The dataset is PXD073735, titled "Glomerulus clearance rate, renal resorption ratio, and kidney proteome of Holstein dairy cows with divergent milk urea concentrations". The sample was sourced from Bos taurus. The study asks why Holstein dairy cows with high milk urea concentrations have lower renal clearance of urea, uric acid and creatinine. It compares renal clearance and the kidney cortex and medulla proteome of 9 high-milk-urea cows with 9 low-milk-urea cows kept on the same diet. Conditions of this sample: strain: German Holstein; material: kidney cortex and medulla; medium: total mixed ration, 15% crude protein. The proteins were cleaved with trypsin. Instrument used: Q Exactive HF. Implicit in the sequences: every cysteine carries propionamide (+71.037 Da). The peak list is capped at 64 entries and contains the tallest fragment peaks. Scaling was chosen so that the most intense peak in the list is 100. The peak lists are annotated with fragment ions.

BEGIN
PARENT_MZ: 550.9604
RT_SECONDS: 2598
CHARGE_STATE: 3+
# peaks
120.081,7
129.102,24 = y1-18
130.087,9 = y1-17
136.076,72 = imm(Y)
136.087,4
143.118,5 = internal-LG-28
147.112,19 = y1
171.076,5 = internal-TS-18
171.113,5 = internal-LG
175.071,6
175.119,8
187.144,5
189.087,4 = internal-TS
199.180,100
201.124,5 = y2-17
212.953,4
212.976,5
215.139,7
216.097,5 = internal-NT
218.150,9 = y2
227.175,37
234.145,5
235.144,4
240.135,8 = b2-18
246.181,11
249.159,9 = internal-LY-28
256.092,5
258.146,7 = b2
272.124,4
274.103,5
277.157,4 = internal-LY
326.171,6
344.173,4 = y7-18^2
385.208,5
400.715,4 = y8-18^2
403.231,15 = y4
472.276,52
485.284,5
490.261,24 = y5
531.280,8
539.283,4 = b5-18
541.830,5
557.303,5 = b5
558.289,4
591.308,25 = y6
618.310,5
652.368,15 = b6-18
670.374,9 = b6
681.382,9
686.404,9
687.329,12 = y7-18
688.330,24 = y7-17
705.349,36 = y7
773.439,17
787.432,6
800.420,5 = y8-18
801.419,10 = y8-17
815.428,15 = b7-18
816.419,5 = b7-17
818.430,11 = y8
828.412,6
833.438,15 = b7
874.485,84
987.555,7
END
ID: EKELGLYLNTSGQAK - confident
Elemental formula: C72H119N19O25
Theoretical neutral mass: 1649.8625 Da
Cleavages seen: 10 of 14
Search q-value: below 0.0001
Protein: Peroxisomal bifunctional enzyme (EHHADH, A0AAA9SND8)
Residues: 252-266
Observed mass: 1649.859 Da
Order not shown by the fragments: E1-K2, E3-G5, G12-Q13